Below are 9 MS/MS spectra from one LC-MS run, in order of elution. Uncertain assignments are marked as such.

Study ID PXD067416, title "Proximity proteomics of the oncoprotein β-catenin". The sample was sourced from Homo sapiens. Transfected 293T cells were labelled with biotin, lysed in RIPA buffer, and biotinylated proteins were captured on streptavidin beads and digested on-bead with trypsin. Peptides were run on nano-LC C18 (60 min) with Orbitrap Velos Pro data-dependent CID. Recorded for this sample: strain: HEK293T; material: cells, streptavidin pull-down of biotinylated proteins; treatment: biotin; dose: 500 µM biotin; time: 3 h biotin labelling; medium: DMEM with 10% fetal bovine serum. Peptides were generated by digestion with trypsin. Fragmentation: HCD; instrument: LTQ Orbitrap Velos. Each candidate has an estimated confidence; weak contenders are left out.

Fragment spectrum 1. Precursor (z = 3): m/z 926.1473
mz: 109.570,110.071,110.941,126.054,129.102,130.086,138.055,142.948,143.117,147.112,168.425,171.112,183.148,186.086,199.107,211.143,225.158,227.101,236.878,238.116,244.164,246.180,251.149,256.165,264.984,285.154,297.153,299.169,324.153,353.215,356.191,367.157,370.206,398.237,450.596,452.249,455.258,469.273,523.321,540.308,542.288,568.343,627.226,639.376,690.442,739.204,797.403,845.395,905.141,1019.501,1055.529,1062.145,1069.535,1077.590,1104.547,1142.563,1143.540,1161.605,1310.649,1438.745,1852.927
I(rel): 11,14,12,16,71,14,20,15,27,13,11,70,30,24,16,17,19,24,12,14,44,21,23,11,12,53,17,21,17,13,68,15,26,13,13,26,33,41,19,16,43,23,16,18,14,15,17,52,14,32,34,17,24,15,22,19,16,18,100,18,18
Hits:
* VAVNALAVGEPGTASKPASPIGGPTQEEK selected as M+1	85%
PTMs: none | Formula: C120H199N33O42 | Theoretical neutral mass: 2774.4450 Da | Protein's organism: Homo sapiens
Fragment assignments:
mz,ion
1310.65,y13+
129.10,y1-H2O+
171.11,b2+
356.19,internal AVNA
285.15,internal AVN
845.40,y8+
542.29,internal PGTASK
1055.53,y10+
455.26,b5+
1019.50,y21++
143.12,a2+
370.21,internal NALA
568.34,b6+
1104.55,y23++
299.17,internal NAL
1142.56,y11+
639.38,b7+
1438.75,y14+
130.09,y1-NH3+
147.11,y1+
398.24,internal VNAL
256.17,internal ALA

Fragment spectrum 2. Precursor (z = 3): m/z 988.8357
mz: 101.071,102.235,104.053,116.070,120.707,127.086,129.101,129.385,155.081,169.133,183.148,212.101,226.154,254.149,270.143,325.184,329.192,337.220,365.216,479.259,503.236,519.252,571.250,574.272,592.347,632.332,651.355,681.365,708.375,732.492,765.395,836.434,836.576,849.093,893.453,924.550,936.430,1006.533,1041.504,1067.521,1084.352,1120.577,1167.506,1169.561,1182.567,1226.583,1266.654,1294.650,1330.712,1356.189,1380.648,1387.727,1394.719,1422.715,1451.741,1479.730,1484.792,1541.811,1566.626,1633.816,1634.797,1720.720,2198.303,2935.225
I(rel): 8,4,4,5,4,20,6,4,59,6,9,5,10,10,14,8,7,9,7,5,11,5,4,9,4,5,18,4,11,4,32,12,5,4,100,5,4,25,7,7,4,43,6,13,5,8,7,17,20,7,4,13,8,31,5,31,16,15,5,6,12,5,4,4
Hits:
* GPVPSSRGPMTGGIQGPGPINIGAGGPPQGPR selected as M+1	90%
PTMs: none | Formula: C127H207N41O39S | Theoretical neutral mass: 2962.5196 Da | Protein's organism: Homo sapiens
Fragment assignments:
mz,ion
893.45,y10+
155.08,b2+
1120.58,y12+
765.40,y8+
1479.73,b16+
1422.72,b15+
1006.53,y11+
127.09,a2+
1330.71,y14+
651.36,y6+
1294.65,b14+
1484.79,y16+
1541.81,y17+
1387.73,y15+
836.43,y9+
1634.80,b18+ iso1
708.38,y7+
226.15,a3+
254.15,b3+
325.18,internal PIN
101.07,Imm-Q
1394.72,a15+
1266.65,a14+
1067.52,b11+
329.19,y3+
365.22,internal PGPI
1633.82,b18+
1451.74,a16+
479.26,internal PGPIN
212.10,internal GPG
104.05,Imm-M
681.37,b7+
592.35,internal PGPINI

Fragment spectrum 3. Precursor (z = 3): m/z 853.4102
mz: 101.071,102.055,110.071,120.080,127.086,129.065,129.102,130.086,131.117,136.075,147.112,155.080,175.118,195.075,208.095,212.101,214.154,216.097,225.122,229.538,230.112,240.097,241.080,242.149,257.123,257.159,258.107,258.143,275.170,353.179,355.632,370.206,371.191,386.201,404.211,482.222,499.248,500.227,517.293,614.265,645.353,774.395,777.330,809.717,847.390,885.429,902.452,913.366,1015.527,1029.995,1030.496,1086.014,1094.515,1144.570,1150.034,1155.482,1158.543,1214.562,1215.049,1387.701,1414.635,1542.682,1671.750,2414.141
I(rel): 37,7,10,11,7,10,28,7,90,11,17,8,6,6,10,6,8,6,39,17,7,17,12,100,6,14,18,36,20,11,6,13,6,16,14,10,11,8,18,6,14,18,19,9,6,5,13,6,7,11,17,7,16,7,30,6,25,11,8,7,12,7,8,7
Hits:
* LQQEGSENERIEELQEQLEQK selected as M+1	80%
* LQQ[Deamidated]EGSENERIEELQEQLEQK	5%
Protein's organism: Homo sapiens
Fragment assignments, taking the likeliest candidate:
mz,ion
242.15,b2+
225.12,b2-NH3+
101.07,Imm-Q
258.14,y2-NH3+
1150.03,y19-NH3++
129.10,y1-H2O+
1158.54,y19++
275.17,y2+
774.40,y6+
258.11,internal QE
517.29,y4+
147.11,y1+
240.10,internal QE-H2O
1030.50,y17++ iso1
1094.52,y18++
386.20,y3-H2O+
404.21,y3+
645.35,y5+
257.16,y2-H2O+
902.45,y7+
370.21,b3+
1030.00,y17++
353.18,b3-NH3+
499.25,b4+
482.22,b4-NH3+
214.15,a2+
500.23,internal EELQ
102.06,Imm-E
1144.57,y9+
130.09,y1-NH3+
1015.53,y8+
230.11,internal QE-CO
1542.68,b13+
257.12,internal QQ
371.19,internal ELQ
885.43,y7-NH3+

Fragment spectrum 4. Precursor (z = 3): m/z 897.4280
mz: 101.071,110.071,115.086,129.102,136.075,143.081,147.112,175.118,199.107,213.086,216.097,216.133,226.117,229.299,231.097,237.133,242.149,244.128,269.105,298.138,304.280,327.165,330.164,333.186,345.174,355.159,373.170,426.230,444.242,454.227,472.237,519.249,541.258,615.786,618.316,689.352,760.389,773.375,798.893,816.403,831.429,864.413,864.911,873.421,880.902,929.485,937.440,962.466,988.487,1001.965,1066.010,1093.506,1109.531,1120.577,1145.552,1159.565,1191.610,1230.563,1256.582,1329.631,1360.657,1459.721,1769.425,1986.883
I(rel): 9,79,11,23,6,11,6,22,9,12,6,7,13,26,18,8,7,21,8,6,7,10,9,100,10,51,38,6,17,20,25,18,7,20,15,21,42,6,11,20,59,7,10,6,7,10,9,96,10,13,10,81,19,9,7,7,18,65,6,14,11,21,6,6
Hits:
* AATEVSKELSESQVHMMAAAVADGTR selected as M+1	90%
PTMs: none | Formula: C110H185N33O41S2 | Theoretical neutral mass: 2688.2847 Da | Protein's organism: Homo sapiens
Fragment assignments:
mz,ion
333.19,y3+
962.47,y10+
1093.51,y11+
110.07,Imm-H
1230.56,y12+
831.43,y9+
355.16,b4-H2O+
760.39,y8+
373.17,b4+
472.24,b5+
175.12,y1+
689.35,y7+
244.13,b3+
1459.72,b14+
615.79,y12++
454.23,b5-H2O+
816.40,b8+
1109.53,y21++
519.25,y5+
231.10,internal TE
444.24,a5+
618.32,y6+
1329.63,y13+
1001.97,y19++
226.12,b3-H2O+
213.09,internal TE-H2O
798.89,b15++
115.09,a2+
143.08,b2+
1360.66,b13+
929.49,b9+
864.91,b16++ iso1
1066.01,y20++
345.17,a4+
330.16,internal TEV
937.44,y18++
101.07,Imm-Q
237.13,internal VH
269.11,internal HM
541.26,b6-H2O+
1145.55,b11+
242.15,internal AAV
216.13,a3+
864.41,b16++
880.90,y17++
216.10,y4-NH3++
873.42,y25+++

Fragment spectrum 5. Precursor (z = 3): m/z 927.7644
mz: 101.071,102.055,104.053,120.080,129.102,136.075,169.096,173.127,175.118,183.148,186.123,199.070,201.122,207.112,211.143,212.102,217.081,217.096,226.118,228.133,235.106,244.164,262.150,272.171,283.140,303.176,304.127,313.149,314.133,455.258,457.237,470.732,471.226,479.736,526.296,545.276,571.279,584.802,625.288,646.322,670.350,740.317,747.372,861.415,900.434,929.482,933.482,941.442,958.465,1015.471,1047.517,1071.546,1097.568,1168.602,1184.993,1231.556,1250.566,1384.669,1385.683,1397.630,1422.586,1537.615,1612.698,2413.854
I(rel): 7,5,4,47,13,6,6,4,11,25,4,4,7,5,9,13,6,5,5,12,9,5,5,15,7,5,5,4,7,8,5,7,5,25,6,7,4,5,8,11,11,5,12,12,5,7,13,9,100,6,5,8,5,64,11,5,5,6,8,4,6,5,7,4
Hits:
* NKDVNVTEDFSFSEPLPNTTNQQR selected as M+1	90%
PTMs: none | Formula: C118H182N34O44 | Theoretical neutral mass: 2779.3049 Da | Protein's organism: Homo sapiens
Fragment assignments:
mz,ion
958.47,y8+
1168.60,y10+
120.08,Imm-F
183.15,internal PL-CO
479.74,y8++
212.10,internal PN
861.42,y7+
747.37,y6+
670.35,b6+
646.32,y5+
175.12,y1+
211.14,internal PL
941.44,y8-NH3+
235.11,internal FS
625.29,b11++
1385.68,y12+ iso1
1071.55,y9+
470.73,y8-H2O++
101.07,Imm-Q
201.12,internal VT
314.13,internal SEP
1612.70,b14+
545.28,y4+
1015.47,b9+
1384.67,y12+
217.08,internal SE
226.12,b2-NH3+
207.11,internal FS-CO
1231.56,b11-H2O+
584.80,y10++
900.43,b8+
217.10,internal FS-H2O
471.23,y8-NH3++
457.24,b4+
102.06,Imm-E
303.18,y2+
571.28,b5+
173.13,internal VT-CO
199.07,internal SE-H2O
313.15,internal PNT

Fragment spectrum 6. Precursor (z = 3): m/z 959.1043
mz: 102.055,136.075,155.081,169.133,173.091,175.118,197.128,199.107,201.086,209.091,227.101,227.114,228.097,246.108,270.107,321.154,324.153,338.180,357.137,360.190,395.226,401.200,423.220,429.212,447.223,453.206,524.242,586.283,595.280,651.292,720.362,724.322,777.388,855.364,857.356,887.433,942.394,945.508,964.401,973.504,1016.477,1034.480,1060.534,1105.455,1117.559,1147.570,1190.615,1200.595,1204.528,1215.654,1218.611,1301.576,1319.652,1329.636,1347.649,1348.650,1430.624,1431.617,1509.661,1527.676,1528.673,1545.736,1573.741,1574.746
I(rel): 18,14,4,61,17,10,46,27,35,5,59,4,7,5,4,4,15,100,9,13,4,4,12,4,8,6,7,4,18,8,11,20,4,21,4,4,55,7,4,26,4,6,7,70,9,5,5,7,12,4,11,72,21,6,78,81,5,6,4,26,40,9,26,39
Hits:
* AELSYRGPVSGTEPEPVYSMEAADYR selected as M+1	90%
PTMs: none | Formula: C125H188N32O44S | Theoretical neutral mass: 2873.3178 Da | Protein's organism: Homo sapiens
Fragment assignments:
mz,ion
338.18,y2+
1348.65,b13+ iso1
1347.65,b13+
1301.58,y11+
1105.46,y9+
169.13,internal PV-CO
227.10,internal EP
942.39,y8+
197.13,internal PV
1528.67,y13+ iso1
1574.75,b15+ iso1
201.09,b2+
199.11,internal EP-CO
1527.68,y13+
1573.74,b15+
973.50,b9+
1319.65,a13+
855.36,y7+
724.32,y6+
102.06,Imm-E
595.28,y5+
173.09,a2+
324.15,internal PEP
136.08,Imm-Y
360.19,internal PVY
1204.53,y10+
423.22,internal PEPV
1218.61,b12+
720.36,b6+
175.12,y1+
1545.74,a15+
1117.56,b11+
447.22,internal PVYS
651.29,y11++
228.10,internal SGT-H2O
1060.53,b10+
524.24,y4+
945.51,a9+
1200.60,b12-H2O+
1431.62,y12+ iso1
453.21,y3+
1329.64,b13-H2O+
209.09,internal EP-H2O
1190.62,a12+
1430.62,y12+
246.11,internal SGT
429.21,b8-NH3++
777.39,b7+
155.08,internal GP
1509.66,y13-H2O+
401.20,b4+
321.15,y2-NH3+
586.28,internal PEPVY

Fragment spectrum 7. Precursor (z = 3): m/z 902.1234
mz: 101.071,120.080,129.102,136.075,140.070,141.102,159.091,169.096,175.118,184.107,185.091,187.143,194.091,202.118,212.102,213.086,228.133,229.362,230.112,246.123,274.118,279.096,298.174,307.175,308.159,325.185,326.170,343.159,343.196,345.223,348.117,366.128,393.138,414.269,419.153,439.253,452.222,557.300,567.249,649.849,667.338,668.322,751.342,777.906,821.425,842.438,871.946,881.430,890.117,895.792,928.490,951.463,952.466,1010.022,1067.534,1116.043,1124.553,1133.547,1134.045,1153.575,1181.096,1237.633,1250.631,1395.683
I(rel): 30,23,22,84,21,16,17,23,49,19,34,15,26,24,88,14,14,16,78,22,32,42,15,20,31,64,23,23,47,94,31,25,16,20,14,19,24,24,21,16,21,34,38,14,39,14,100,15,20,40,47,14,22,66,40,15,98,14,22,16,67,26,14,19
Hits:
* QTILNDYITSQQMQVNLRPDVAR selected as M+1	40%
Fragment assignments:
mz,ion
871.95,y15++
1124.55,y19++
345.22,y3+
212.10,b2-H2O+
136.08,Imm-Y
230.11,b2+
1181.10,y20++
1010.02,y17++
325.19,b3-H2O+
175.12,y1+
928.49,y16++
343.20,b3+
279.10,internal DY
1067.53,y18++
895.79,parent-H2O+++
821.43,y14++
668.32,b6-NH3+
101.07,a1+
1237.63,y21++
202.12,a2+
557.30,y5+
326.17,b3-NH3+
343.16,internal LND
667.34,b6-H2O+
439.25,b4-NH3+
649.85,y11++
393.14,internal NDY
1116.04,y19-NH3++
213.09,b2-NH3+
228.13,internal LN
777.91,y13++

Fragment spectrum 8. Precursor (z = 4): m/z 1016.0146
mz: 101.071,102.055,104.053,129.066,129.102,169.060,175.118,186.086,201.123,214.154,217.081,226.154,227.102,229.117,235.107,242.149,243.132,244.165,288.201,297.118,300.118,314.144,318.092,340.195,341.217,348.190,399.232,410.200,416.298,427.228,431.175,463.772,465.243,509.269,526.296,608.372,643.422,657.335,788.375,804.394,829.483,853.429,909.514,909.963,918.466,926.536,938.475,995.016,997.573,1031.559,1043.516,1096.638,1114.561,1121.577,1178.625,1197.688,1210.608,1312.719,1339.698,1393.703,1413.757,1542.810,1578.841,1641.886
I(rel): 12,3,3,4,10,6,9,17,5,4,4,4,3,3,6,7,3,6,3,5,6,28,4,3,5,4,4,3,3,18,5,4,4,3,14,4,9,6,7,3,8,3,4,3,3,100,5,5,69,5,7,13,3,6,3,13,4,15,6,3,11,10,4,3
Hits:
* GQQLVMMPNKHNVEVLGILSDDVETDTVAPGENLKIR selected as M+1	98%
PTMs: none | Formula: C174H291N49O58S2 | Theoretical neutral mass: 4059.0769 Da | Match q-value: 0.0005 | Protein's organism: Homo sapiens
Fragment assignments:
mz,ion
926.54,y8+
997.57,y9+
314.14,b3+
427.23,b4+
186.09,b2+
1312.72,y12+
526.30,b5+
1096.64,y10+
1197.69,y11+
101.07,Imm-Q
1413.76,y13+
1542.81,y14+
175.12,y1+
643.42,y5+
829.48,y7+
242.15,internal QL
788.38,b7+
657.34,b6+
169.06,b2-NH3+
1121.58,y21++
341.22,internal QLV
431.18,internal LSDD
297.12,b3-NH3+
201.12,internal LS
995.02,b18++
938.48,b17++
463.77,y8++
318.09,internal SDD
217.08,internal TD
909.51,y8-NH3+
399.23,a4+
214.15,internal QL-CO
288.20,y2+
1641.89,y15+
410.20,b4-NH3+
416.30,y3+
102.06,Imm-E
909.96,b16++
509.27,b5-NH3+
340.20,internal PNK
104.05,Imm-M
229.12,internal VE
853.43,b15++

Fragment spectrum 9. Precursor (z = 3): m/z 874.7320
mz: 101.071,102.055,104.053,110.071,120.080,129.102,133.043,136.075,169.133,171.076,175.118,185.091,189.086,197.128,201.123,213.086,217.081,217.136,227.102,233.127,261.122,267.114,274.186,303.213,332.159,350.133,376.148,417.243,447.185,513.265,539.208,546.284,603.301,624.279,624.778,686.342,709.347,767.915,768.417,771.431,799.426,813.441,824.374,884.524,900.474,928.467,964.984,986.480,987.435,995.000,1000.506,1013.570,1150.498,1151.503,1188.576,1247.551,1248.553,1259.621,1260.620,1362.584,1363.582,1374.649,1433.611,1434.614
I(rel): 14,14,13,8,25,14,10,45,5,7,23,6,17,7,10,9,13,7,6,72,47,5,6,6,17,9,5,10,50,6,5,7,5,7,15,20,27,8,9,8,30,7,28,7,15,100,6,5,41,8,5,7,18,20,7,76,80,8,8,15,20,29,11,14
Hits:
* DVRDTVLEPYADPYYDYEIER selected as M+1	40%
Fragment assignments:
mz,ion
928.47,b8+
1248.55,y9+ iso1
1247.55,y9+
233.13,internal PY-CO
447.19,internal PYAD
261.12,internal PY
136.08,Imm-Y
987.44,y7+
799.43,b7+
1374.65,b12+
824.37,y6+
709.35,y5+
175.12,y1+
686.34,b6+
1363.58,y10+ iso1
1151.50,y8+ iso1
1150.50,y8+
189.09,internal DT-CO
332.16,internal PYA
1362.58,y10+
900.47,a8+
624.78,y9++ iso1
102.06,Imm-E
1434.61,y11+ iso1
217.08,internal DT
1433.61,y11+
417.24,y3+
201.12,internal TV
350.13,internal YAD
213.09,internal DP
1260.62,b11+ iso1
771.43,a7+
1259.62,b11+
624.28,y9++
546.28,y4+
1188.58,b10+
185.09,internal DP-CO
513.27,b9++
227.10,internal EP
376.15,internal DPY
539.21,internal DPYY